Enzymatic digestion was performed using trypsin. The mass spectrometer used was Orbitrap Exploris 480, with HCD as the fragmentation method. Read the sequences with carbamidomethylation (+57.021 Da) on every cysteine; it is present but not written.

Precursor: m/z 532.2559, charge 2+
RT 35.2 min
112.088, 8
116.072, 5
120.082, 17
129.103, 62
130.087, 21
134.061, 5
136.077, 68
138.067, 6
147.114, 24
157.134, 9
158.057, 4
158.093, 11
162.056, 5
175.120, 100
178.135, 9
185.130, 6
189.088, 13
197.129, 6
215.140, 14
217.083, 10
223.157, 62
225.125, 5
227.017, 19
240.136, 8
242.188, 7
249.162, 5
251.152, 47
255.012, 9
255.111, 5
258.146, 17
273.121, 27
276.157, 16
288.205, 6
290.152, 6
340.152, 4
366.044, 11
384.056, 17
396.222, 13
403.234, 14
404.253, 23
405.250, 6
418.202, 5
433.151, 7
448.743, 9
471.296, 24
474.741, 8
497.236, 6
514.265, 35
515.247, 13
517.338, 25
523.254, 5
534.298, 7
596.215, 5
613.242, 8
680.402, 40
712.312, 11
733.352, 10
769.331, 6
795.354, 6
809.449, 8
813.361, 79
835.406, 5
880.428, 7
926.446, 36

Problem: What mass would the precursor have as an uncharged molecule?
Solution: Taking the proton mass 1.00728 off the m/z and then multiplying by 2 gives 1062.497 Da.

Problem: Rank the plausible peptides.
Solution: HLTVYCDR, confident, 99%

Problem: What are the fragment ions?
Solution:
y1 175.120
y6 813.361
immonium Y 136.077
a2 223.157
b2 251.152
y7 926.446
y2-NH3 273.121
int(LT) 215.140
y5 712.312
y1-NH3 158.093
y4 613.242
immonium R-NH3 112.088
y3-NH3 433.151
y6-H2O 795.354
int(LT-H2O) 197.129
y4-NH3 596.215
precursor-H2O^2 523.254

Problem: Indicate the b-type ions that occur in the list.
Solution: b2.

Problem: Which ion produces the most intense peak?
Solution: m/z 175.120, ion y1, the last residue (R), charge 1+.